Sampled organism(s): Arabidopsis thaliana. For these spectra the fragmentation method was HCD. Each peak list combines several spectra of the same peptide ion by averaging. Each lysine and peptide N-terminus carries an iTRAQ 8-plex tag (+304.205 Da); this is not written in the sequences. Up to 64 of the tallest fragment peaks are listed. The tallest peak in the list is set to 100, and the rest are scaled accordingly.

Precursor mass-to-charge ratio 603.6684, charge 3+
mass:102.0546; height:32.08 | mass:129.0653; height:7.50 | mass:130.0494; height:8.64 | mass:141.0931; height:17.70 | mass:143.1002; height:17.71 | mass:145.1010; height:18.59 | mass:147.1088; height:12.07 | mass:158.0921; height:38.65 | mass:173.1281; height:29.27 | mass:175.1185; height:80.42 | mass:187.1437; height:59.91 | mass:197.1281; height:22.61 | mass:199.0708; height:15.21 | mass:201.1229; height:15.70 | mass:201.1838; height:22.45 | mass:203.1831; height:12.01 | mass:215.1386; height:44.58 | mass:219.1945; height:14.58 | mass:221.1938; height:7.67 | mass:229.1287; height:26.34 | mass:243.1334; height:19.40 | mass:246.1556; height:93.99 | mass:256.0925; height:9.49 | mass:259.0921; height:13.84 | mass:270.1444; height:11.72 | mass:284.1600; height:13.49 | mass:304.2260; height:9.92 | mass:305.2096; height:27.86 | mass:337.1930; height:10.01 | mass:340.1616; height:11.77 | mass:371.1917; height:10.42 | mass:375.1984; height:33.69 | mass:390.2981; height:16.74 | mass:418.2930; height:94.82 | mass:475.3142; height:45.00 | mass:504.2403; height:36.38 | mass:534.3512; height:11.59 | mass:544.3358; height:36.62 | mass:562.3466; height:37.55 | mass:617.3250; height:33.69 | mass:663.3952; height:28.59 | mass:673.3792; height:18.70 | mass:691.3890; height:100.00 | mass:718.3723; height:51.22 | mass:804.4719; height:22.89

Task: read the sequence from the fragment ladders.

Precursor: m/z 603.6684; charge: 3+; neutral mass: 1807.983 Da.

From the C-terminus, the y series, with water plus one proton (19.018) as its origin:
y1 175.1185: +156.1007 = R
y2 246.1556: +71.0371 = A
y3 375.1984: +129.0428 = E
y4 504.2403: +129.0419 = E
y5 617.3250: +113.0847 = L/I
y6 718.3723: +101.0473 = T
MH+ minus the last y ion: 1090.62 = an unread stretch

b ladder, starting at 1.007 for a proton, read from the N-terminus:
b1 418.2930: +417.2857 = L/I with the terminal +304.21
b2 475.3142: +57.0212 = G
b3 562.3466: +87.0324 = S
b4 691.3890: +129.0424 = E
b5 804.4719: +113.0829 = L/I

Across the two ladders, b 804.4719 to the complement of y 718.3723: 287.15 = possibly M + R

That gives LGSEL<gap 287.15>TLEEAR; these steps do not settle the rest. Leu and Ile weigh the same, so both are written L.

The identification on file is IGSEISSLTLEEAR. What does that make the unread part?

- SSL: calculated 287.148, observed 287.15
Peptide mass: 1807.983 Da (calculated).

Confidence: 99%
Identified fragments: [(691.3890, "b4"), (418.2930, "b1"), (246.1556, "y2"), (175.1185, "y1"), (187.1437, "int. LT-CO"), (718.3723, "y6"), (475.3142, "b2"), (215.1386, "int. LT"), (158.0921, "y1-NH3"), (562.3466, "b3"), (544.3358, "b3-H2O"), (504.2403, "y4"), (375.1984, "y3"), (617.3250, "y5"), (102.0546, "E immonium"), (173.1281, "int. IS-CO"), (663.3952, "a4"), (305.2096, "intact tag"), (229.1287, "y2-NH3"), (804.4719, "b5"), (197.1281, "int. LT-H2O"), (243.1334, "int. EI"), (673.3792, "b4-H2O"), (390.2981, "a1"), (201.1229, "int. IS"), (259.0921, "int. EE"), (534.3512, "a3")]